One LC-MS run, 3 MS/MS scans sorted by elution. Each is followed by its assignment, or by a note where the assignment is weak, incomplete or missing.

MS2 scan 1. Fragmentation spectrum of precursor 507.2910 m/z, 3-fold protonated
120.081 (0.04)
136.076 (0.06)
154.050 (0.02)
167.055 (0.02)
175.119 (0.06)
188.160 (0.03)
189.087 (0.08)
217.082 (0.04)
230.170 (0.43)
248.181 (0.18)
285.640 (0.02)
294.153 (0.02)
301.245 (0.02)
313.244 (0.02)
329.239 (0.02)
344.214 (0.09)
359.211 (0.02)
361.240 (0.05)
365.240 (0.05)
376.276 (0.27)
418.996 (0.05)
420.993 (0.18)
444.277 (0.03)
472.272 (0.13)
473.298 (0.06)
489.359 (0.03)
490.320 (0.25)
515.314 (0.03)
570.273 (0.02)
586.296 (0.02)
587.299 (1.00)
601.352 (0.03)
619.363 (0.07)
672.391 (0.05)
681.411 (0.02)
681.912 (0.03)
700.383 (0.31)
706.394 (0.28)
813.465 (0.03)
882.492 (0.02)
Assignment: (tmt)-NQDLISENK(tmt) selected as M+1
Estimated confidence: 99%
Lower-ranked matches: -
Backbone bonds with an ion: 8 of 8
Source protein: Transport and Golgi organization protein 1 homolog (MIA3, Q5JRA6)
Position in protein: 1300-1308
Explained peaks: [(587.299, "b3"), (230.170, "tag ion"), (700.383, "b4"), (706.394, "y4"), (376.276, "y1"), (490.320, "y2"), (472.272, "b2"), (344.214, "b1"), (189.087, "int. SE-28"), (619.363, "y3"), (473.298, "y2-17"), (672.391, "a4"), (217.082, "int. SE"), (813.465, "b5"), (601.352, "y3-18"), (444.277, "a2"), (570.273, "b3-17"), (882.492, "b6-18")]

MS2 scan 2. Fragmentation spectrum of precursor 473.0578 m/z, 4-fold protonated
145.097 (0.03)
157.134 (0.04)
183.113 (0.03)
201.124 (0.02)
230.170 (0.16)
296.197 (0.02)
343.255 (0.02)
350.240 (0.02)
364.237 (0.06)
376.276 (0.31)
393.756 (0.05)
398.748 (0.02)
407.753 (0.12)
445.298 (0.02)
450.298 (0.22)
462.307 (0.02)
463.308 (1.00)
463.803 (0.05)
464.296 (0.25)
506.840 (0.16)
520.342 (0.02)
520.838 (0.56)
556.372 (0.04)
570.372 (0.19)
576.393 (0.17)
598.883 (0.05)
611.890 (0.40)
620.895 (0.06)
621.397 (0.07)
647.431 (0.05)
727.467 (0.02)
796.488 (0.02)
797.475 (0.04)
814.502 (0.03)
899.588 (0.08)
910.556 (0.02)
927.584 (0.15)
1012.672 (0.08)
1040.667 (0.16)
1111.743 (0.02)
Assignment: (tmt)-IRVESLLVTAISK(tmt) selected as M+2
Estimated confidence: 99%
Lower-ranked matches: -
Backbone bonds with an ion: 10 of 12
Source protein: ATP-dependent RNA helicase DHX15 (DHX15, O43143)
Position in protein: 451-463
Explained peaks: [(463.308, "y2"), (520.838, "b7^2"), (611.890, "b9-18^2"), (376.276, "y1"), (464.296, "b6^2"), (570.372, "b8^2"), (576.393, "y3"), (230.170, "tag ion"), (1040.667, "b7"), (927.584, "b6"), (407.753, "b5^2"), (899.588, "a6"), (1012.672, "a7"), (621.397, "b9^2 iso1"), (364.237, "b4^2"), (620.895, "b9^2"), (647.431, "y4"), (797.475, "b5-17"), (183.113, "int. SL-18"), (814.502, "b5"), (343.255, "b1"), (910.556, "b6-17"), (201.124, "int. SL"), (398.748, "b5-18^2"), (445.298, "y2-18"), (727.467, "b4"), (796.488, "b5-18")]

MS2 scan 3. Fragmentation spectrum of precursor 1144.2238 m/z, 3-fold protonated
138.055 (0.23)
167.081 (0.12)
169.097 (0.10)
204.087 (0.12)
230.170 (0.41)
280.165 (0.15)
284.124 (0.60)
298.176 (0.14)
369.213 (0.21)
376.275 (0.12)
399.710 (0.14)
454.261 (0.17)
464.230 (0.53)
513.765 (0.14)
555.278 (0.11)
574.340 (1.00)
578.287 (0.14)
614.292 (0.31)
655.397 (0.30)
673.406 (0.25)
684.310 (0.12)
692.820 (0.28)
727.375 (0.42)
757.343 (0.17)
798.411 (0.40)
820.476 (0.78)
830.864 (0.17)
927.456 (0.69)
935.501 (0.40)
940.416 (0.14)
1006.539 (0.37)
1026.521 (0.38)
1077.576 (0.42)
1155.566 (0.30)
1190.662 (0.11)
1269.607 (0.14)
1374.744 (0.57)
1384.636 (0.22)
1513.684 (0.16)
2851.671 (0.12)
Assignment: (tmt)-SHC(cam)IAEVENDEM(ox)PADLPSLAADFVES(-h2o)K(tmt)
Estimated confidence: 55%
Lower-ranked matches: (tmt)-SHC(cam)IAEVENDEM(ox)PADLPSLAADFVE(-h2o)SK(tmt), 35%
Localization is not certain.
Source protein: Albumin (ALB, P02768)
Position in protein: 311-337
Explained peaks under the best match: [(574.340, "y3"), (820.476, "y5"), (927.456, "b6"), (284.124, "int. PAD"), (1374.744, "y11"), (464.230, "b6^2"), (1077.576, "y8"), (727.375, "b4"), (230.170, "tag ion"), (935.501, "y6"), (798.411, "b5"), (1026.521, "b7"), (1006.539, "y7"), (614.292, "b3"), (1155.566, "b8"), (655.397, "y4-18"), (692.820, "b10^2"), (673.406, "y4"), (1384.636, "b10"), (369.213, "int. PSLA"), (757.343, "b11^2"), (830.864, "b12^2"), (454.261, "b2"), (1513.684, "b11"), (280.165, "int. LPS-18"), (399.710, "b5^2"), (298.176, "int. LPS"), (1269.607, "b9"), (513.765, "b7^2"), (578.287, "b8^2"), (684.310, "b10-17^2"), (376.275, "y1"), (1190.662, "y9"), (555.278, "int. PSLAAD"), (169.097, "int. PA")]

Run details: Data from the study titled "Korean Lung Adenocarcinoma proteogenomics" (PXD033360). Organism of origin: Homo sapiens. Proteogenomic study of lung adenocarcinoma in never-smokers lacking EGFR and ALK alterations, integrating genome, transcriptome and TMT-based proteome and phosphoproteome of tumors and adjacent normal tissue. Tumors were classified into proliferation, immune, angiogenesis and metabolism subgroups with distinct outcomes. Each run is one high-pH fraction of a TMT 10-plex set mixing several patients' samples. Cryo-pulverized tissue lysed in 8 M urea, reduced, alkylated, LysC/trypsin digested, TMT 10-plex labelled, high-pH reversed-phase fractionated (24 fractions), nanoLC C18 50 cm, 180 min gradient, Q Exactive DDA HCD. Experimental condition: material: lung tissue; clinical group: never-smoker lung adenocarcinoma without EGFR or ALK alteration; extract: tryptic peptides, high-pH reversed-phase fraction, global proteome; fraction: 5. Cleavage enzyme: trypsin. Peptides were fragmented with HCD and the spectra were recorded on Q Exactive.